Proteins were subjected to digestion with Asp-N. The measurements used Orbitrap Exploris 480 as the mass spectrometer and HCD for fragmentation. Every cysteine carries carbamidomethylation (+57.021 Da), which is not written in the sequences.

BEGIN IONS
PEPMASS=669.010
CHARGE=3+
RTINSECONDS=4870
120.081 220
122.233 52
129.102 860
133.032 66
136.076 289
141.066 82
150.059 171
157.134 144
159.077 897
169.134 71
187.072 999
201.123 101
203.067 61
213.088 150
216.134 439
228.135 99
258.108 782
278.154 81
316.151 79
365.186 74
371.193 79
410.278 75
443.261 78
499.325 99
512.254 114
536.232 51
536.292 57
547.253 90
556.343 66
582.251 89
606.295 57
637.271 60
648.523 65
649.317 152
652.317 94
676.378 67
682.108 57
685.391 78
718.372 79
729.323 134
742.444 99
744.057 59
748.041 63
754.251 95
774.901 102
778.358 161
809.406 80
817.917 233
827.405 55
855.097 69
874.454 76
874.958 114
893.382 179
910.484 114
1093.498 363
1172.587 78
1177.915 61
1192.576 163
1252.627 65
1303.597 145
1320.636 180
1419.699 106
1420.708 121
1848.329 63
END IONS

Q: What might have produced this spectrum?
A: DAAISKVQVSLDEHFSKM (0.99)

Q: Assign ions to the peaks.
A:
- immonium F, 120.081
- y1, 150.059
- a2, 159.077
- b2, 187.072
- internal IS, 201.123
- internal SK, 216.134
- internal VQ, 228.135
- b3, 258.108
- y2, 278.154
- y5-H2O++, 316.151
- y3, 365.186
- b4, 371.193
- internal SKVQ, 443.261
- y4, 512.254
- y9++, 547.253
- y5, 649.317
- b7, 685.391
- y6, 778.358
- y14-NH3++, 809.406
- y14++, 817.917
- y15++, 874.454
- y15++ isotope, 874.958
- y7, 893.382
- y9, 1093.498
- y10, 1192.576
- y11-NH3, 1303.597
- y11, 1320.636
- y12, 1419.699
- y12 isotope, 1420.708

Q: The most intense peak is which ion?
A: The peak at m/z 187.072 belongs to b2, i.e. the first 2 residues (DA), charge 1+.

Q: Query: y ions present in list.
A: y1, y2, y3, y4, y5, y6, y7, y9, y10, y11, y12, y14 and y15.